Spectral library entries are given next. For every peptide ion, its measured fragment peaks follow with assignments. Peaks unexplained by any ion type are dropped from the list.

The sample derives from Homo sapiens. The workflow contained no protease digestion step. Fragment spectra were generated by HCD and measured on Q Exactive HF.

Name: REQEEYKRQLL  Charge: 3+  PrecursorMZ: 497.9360
132.102; 51 "y1"
136.076; 100 "imm Y"
245.187; 10 "y2"
268.140; 7 "b2-18"
272.130; 6 "b4^2"
286.151; 26 "b2"
329.224; 9 "y5^2"
410.756; 49 "y6^2"
414.210; 49 "b3"
466.273; 7 "y7-18^2"
475.278; 10 "y7^2"
491.932; 15 "parent-18^3"
492.263; 24 "parent-17^3"
512.319; 7 "y4-17"
515.258; 21 "a4"
526.227; 10 "b4-17"
526.347; 12 "internal-KRQL"
529.347; 39 "y4"
543.253; 91 "b4"
551.276; 7 "b8-18^2"
551.771; 9 "b8-17^2"
560.282; 25 "b8^2"
615.799; 17 "b9-17^2"
624.311; 34 "b9^2"
640.414; 8 "y5-17"
644.300; 22 "a5"
655.269; 7 "b5-17"
657.441; 49 "y5"
672.294; 97 "b5"
680.852; 25 "b10^2"
681.351; 28 "b10^2 iso1"
807.365; 10 "a6"
820.505; 32 "y6"
835.359; 12 "b6"
949.555; 8 "y7"
Conf.: 99%

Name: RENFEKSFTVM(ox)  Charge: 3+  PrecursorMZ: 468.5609
102.055; 20 "imm E"
104.053; 4 "imm M"
120.081; 41 "imm F"
166.053; 100 "y1"
201.124; 13 "y2-64"
265.122; 4 "y2"
400.194; 10 "b3"
437.214; 5 "b7-18^2"
446.220; 5 "b7^2"
447.225; 8 "parent-64^3"
519.269; 7 "a4"
536.272; 5 "y5-64"
547.262; 9 "b4"
561.272; 4 "b9-18^2"
648.311; 5 "a5"
676.305; 20 "b5"
804.402; 9 "b6"
Conf.: 99%

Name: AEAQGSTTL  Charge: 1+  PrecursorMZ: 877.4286
84.045; 9 "imm E-18"
101.071; 23 "imm Q"
173.092; 24 "a2"
201.087; 100 "b2"
233.150; 17 "y2"
257.125; 18 "internal-AQG"
272.124; 52 "b3"
311.135; 21 "internal-EAQ-18"
316.188; 11 "y3-18"
329.146; 39 "internal-EAQ"
344.156; 11 "internal-AQGS"
347.157; 10 "internal-GSTT"
382.173; 11 "b4-18"
400.183; 29 "b4"
439.193; 10 "b5-18"
440.178; 24 "b5-17"
457.205; 34 "b5"
460.240; 10 "y5-18"
526.225; 17 "b6-18"
544.235; 12 "b6"
588.299; 10 "y6-18"
606.310; 12 "y6"
627.274; 12 "b7-18"
677.348; 7 "y7"
728.321; 9 "b8-18"
Conf.: 99%